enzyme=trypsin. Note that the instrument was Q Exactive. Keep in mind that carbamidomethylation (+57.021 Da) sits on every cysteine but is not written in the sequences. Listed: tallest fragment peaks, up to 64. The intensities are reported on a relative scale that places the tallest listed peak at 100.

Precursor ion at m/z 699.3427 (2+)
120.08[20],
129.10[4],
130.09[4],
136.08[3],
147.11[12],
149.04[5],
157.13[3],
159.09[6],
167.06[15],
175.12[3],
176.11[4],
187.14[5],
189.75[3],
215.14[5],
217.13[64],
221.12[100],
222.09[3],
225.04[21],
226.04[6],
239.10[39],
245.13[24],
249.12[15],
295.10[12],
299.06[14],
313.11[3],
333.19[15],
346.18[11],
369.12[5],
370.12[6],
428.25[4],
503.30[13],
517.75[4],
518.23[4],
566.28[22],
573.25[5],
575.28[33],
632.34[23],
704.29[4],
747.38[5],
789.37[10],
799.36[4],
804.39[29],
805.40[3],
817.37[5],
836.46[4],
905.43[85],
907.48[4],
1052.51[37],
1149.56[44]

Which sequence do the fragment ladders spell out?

Precursor (2+) at m/z 699.3427: neutral mass 1396.671 Da.

The y ions, taken from the C-terminus, build up from water plus a proton (19.018):
y1 147.11: +128.09 = K
y2 333.19: +186.08 = W
y4 503.30: +170.11 = possibly A + V, or G + L/I
y5 632.34: +129.04 = E
y6 747.38: +115.04 = D
y7 804.39: +57.01 = G
y8 905.43: +101.04 = T
y9 1052.51: +147.08 = F
y10 1149.56: +97.05 = P
MH+ minus the last y ion: 248.12 = possibly F + T

The b-ion series, read from the N-terminus, with a start of 1.007 (one proton):
b2 249.12: +248.11 = possibly F + T
b3 346.18: +97.06 = P

The steps fix [gap 248.11]PFTGDE[gap 170.11]WK, where a mass stands for residues that they leave open.

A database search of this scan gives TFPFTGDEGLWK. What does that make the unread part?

Gap 248.11 -> TF (248.116)
Gap 170.11 -> GL (170.106)
Peptide mass: 1396.666 Da (calculated).

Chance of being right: 0.99
Peak labels: 120.08 = imm. F, 129.10 = y1-H2O, 130.09 = y1-NH3, 147.11 = y1, 159.09 = imm. W, 217.13 = internal-FP-CO, 221.12 = a2, 245.13 = internal-FP, 249.12 = b2, 333.19 = y2, 346.18 = b3, 503.30 = y4, 517.75 = y9-H2O++, 518.23 = internal-PFTGD, 566.28 = y10-H2O++, 575.28 = y10++, 632.34 = y5, 747.38 = y6, 804.39 = y7, 905.43 = y8, 1052.51 = y9, 1149.56 = y10